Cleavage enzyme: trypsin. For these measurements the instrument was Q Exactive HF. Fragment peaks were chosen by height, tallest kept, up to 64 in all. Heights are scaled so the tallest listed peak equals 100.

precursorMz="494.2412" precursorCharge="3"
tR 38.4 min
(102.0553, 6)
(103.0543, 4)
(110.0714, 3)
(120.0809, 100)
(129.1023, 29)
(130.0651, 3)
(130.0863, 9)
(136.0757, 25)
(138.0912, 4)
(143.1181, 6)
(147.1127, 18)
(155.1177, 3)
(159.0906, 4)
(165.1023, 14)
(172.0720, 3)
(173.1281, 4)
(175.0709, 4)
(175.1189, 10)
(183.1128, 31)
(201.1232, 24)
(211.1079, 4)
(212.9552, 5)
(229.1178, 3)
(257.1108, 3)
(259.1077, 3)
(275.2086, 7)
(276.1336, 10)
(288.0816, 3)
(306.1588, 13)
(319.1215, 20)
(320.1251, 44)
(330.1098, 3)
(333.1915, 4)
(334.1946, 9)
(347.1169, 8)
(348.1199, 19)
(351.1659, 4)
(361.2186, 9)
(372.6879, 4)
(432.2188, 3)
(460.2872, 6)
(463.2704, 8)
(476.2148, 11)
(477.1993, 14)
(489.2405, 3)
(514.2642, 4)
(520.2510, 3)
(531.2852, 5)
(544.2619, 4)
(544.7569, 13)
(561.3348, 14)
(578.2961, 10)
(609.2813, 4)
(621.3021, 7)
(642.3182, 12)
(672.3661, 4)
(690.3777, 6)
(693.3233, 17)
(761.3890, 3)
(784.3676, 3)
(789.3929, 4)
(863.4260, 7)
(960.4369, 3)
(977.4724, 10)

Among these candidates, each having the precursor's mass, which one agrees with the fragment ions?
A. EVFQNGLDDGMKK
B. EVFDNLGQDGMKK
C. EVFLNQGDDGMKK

A. b and y ions with a match: 10 for A, 5 for B and 6 for C.

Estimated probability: 99%
Fragment annotation: 120.08 = F immonium; 129.10 = y1-H2O; 201.12 = a2; 147.11 = y1; 693.32 = y6; 544.76 = y10-NH3^2+; 977.47 = y9; 578.30 = y5; 130.09 = y1-NH3; 463.27 = y4; 275.21 = y2; 863.43 = y8; 102.06 = a1; 211.11 = b2-H2O; 544.26 = y10-H2O^2+; 288.08 = internal-DDG; 432.22 = y8^2+; 960.44 = y9-NH3; 229.12 = b2; 489.24 = y9^2+